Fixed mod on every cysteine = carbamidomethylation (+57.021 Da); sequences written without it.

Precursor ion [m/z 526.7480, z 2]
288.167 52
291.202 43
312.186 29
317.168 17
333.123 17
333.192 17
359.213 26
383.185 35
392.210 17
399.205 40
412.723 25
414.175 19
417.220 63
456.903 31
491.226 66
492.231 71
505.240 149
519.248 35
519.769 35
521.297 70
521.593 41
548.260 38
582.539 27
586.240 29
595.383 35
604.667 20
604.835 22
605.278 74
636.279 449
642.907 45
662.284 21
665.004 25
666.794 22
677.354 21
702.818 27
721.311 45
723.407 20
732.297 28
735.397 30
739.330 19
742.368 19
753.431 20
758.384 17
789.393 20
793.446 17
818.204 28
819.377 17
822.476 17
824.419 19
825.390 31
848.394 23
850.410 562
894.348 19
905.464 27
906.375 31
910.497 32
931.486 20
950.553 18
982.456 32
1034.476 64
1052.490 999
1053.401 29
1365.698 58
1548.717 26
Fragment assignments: y2 = 333.19, y4 = 505.24, y5 = 636.28, y6 = 850.41, y7(2+) = 491.23, b3 = 417.22, b4 = 548.26, b5 = 605.28, b7 = 906.38, b3-H2O = 399.21, prec = 1052.49
Candidates:
  AMK(+86.04)MGDWK (90%)
Molecular formula: C46H73N11O13S2 | Monoisotopic mass: 1051.4831 Da | Precursor error: -1.5 ppm | Intensity explained: 62% | Bonds covered: 7 of 7 | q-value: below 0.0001 | Order taken from the database: none

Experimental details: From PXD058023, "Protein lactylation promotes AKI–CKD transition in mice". Origin (species): Mus musculus. Digestion protease: trypsin. The instrument in this experiment was timsTOF Pro. Processing: isotope clusters collapsed and converted to charge 1; other peaks left as measured.